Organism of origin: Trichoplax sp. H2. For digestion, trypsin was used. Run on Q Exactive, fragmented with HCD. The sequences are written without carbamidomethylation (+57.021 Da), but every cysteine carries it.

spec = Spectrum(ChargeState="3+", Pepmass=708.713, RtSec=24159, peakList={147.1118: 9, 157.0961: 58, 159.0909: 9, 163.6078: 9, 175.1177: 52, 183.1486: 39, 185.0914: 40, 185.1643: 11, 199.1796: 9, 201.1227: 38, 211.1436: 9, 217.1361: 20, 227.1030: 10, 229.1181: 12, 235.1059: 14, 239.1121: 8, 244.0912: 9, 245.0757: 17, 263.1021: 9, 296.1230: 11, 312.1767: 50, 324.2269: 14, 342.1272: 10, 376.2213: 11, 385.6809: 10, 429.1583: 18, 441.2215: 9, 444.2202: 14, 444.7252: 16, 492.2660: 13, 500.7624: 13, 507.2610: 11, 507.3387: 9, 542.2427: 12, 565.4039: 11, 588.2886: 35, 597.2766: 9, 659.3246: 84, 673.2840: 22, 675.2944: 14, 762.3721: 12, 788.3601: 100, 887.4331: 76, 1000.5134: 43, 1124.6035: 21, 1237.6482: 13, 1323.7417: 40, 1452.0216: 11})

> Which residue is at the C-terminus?
Arginine (R)

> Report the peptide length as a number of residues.
Number of residues: 18.

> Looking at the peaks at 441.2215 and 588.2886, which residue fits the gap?
The gap amounts to 147.0671; the matching residue is phenylalanine (F) at residue mass 147.0684.

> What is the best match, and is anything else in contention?
SPEDLMKPILLVEAFEHR
Posterior probability: 0.99

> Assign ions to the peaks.
157.0961 a2+, 175.1177 y1+, 183.1486 int. PI-CO, 185.0914 b2+, 201.1227 int. DL-CO, 211.1436 int. PI, 227.1030 int. PE, 229.1181 int. DL, 245.0757 int. ED, 296.1230 b3-H2O+, 312.1767 y2+, 324.2269 int. PIL, 342.1272 int. PED, 385.6809 y6-H2O++, 429.1583 b4+, 441.2215 y3+, 444.2202 y7++, 500.7624 y8++, 542.2427 b5+, 588.2886 y4+, 659.3246 y5+, 673.2840 b6+, 788.3601 y6+, 887.4331 y7+, 1000.5134 y8+, 1124.6035 b10+, 1323.7417 y11+

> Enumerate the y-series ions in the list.
y1, y2, y3, y4, y5, y6, y7, y8 and y11.

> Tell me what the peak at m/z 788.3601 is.
Ion y6+ is the peak at m/z 788.3601: the last 6 residues (EAFEHR), charge 1+.

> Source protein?
Acyl-coenzyme A oxidase (TRIADDRAFT_28074, B3S2A7, Trichoplax adhaerens), residues 468 to 485 (other genes whose proteins hold it: 2).

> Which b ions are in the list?
b2, b4, b5, b6 and b10.